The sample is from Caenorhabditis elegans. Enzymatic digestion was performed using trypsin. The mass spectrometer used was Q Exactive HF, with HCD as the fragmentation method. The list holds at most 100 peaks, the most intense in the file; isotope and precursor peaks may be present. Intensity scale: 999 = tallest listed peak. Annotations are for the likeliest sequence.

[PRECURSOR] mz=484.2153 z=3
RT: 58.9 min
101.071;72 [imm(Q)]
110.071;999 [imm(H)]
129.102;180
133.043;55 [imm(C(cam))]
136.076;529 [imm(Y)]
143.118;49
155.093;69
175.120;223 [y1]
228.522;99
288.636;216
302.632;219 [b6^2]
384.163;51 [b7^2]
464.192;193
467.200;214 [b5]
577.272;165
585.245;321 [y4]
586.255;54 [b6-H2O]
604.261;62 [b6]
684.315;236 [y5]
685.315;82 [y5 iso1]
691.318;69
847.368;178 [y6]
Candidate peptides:
1. HQGSGHYVC[Carbamidomethyl]SYR	fairly confident
Mods: carbamidomethylation on C9
Bonds covered: 5 of 11
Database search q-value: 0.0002
Neutral mass: 1449.624 Da
Order taken from the database: H1-G5, C9-Y11